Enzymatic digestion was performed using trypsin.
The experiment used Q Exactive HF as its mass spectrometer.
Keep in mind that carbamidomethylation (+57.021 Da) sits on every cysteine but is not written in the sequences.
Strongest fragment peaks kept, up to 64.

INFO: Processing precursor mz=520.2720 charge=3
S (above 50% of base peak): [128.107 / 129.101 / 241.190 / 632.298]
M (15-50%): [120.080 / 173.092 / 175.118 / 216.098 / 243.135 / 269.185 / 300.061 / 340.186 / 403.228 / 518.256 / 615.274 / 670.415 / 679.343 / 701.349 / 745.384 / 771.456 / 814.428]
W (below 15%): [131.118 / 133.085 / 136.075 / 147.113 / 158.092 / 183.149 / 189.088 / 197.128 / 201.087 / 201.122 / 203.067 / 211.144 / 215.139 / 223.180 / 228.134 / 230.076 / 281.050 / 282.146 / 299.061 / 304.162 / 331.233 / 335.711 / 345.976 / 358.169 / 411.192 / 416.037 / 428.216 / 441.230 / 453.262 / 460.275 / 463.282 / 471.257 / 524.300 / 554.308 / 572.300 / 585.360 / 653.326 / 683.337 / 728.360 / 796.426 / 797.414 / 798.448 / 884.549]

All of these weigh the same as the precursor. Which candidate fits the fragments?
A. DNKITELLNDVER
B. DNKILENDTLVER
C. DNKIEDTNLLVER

DNKITELLNDVER, option A. Matched b and y ions stand at 12 for A, 6 for B and 6 for C.

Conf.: good, 90%
Labelled peaks: y1-NH3 at 158.092; y1 at 175.118; b2 at 230.076; y2 at 304.162; b3 at 358.169; y3 at 403.228; b4 at 471.257; y4 at 518.256; b5 at 572.300; y5-NH3 at 615.274; y5 at 632.298; b6-H2O at 683.337; b6 at 701.349; y6-NH3 at 728.360; y6 at 745.384; b7-H2O at 796.426; b7 at 814.428